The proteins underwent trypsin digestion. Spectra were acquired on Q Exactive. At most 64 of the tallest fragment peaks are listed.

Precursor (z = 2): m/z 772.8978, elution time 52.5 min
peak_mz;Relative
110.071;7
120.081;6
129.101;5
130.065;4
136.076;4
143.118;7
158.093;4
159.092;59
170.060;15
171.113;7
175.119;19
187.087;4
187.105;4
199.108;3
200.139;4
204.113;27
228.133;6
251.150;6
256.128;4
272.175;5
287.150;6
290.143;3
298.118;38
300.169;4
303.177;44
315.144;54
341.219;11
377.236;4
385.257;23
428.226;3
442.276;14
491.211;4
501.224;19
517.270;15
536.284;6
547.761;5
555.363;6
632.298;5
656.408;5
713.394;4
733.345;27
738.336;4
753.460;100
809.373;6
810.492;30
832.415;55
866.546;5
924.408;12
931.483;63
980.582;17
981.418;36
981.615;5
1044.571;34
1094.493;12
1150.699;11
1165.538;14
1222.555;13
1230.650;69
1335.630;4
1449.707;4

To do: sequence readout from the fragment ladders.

The precursor appears at m/z 772.8978 with charge 2+; its neutral mass is 1543.781 Da.

Stepping through the y ions from the C-terminus, beginning from water plus a proton (19.018):
y1 175.119: +156.101 = R
y2 303.177: +128.058 = Q
y4 517.270: +214.093 = a gap that could be D + V
y5 632.298: +115.028 = D
y6 733.345: +101.047 = T
y7 832.415: +99.070 = V
y8 931.483: +99.068 = V
y9 1044.571: +113.088 = L/I
y10 1230.650: +186.079 = W
The last y ion falls 314.14 short of MH+, which corresponds to a gap that could be Q + W

Start at 1.007 (a proton) and follow the b series from the N-terminus:
b2 315.144: +314.137 = a gap that could be Q + W
b3 501.224: +186.080 = W

Together the steps give {314.137}WLVVTD{214.093}QR, with each open stretch written as its mass. L = Leu or Ile.

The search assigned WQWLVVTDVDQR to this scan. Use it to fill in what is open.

Gap 314.137 -> WQ (314.138)
Gap 214.093 -> VD (214.095)
The whole peptide comes to 1543.778 Da, against 1543.781 measured.

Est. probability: 99%
Explained peaks: y1 +R 175.119 | y2 +Q 303.177 | y4 +VD 517.270 | y5 +D 632.298 | y6 +T 733.345 | y7 +V 832.415 | y8 +V 931.483 | y9 +L 1044.571 | y10 +W 1230.650 | b2 +WQ 315.144 | b3 +W 501.224 | y1-NH3 158.093 | b2-NH3 298.118 | a2 287.150 | int. WL-CO 272.175 | int. WL 300.169 | int. QWL 428.226 | imm W 159.092